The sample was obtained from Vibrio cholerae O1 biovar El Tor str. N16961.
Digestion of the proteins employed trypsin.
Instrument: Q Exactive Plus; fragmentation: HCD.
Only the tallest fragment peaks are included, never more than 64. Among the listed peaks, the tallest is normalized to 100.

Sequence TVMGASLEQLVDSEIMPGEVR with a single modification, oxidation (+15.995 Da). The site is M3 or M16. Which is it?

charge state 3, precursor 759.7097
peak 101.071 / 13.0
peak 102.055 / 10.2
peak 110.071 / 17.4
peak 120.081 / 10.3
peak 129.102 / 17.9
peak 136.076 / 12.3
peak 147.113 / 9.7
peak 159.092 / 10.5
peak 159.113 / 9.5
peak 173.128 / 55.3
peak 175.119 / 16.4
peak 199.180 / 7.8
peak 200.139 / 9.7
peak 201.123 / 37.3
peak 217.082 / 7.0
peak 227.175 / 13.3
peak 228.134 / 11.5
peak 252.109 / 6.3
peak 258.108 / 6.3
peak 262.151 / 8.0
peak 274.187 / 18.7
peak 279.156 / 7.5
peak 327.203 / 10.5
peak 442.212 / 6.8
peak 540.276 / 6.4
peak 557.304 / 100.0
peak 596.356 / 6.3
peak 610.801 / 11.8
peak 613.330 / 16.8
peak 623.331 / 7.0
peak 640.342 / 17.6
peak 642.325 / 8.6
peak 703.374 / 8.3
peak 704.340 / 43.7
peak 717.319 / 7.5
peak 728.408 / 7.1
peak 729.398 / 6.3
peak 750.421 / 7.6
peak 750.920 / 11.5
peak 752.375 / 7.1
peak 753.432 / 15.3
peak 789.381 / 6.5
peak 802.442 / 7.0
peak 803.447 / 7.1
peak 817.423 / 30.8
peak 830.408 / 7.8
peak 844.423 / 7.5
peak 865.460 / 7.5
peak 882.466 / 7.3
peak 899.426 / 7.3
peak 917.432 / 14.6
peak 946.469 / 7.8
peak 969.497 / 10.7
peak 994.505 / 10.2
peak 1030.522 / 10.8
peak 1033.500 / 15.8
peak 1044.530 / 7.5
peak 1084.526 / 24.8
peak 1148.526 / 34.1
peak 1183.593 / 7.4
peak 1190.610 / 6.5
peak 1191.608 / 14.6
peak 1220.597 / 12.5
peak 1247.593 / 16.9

There is a fit between y6 at 704.340, y7 at 817.423 and y10 at 1148.526 and M16, and none between y6 at 704.340, y7 at 817.423 and y10 at 1148.526 and M3. Localized to M16: TVMGASLEQLVDSEIM[Oxidation]PGEVR.

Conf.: 0.99
Fragment ions:
y1: 175.119
y2: 274.187
y5: 557.304
y5^2: 279.156
y6: 704.340
y7: 817.423
y8: 946.469
y9: 1033.500
y10: 1148.526
y11: 1247.593
b2: 201.123
b8: 789.381
b9: 917.432
b10: 1030.522
y5-17: 540.276
y6-64: 640.342
y8-64: 882.466
y9-64: 969.497
y10-64: 1084.526
y11-64: 1183.593
b5-18: 442.212
b7-18: 642.325
b9-18: 899.426
a2: 173.128
SE internal: 217.082
EQ internal: 258.108
imm(Q): 101.071
imm(E): 102.055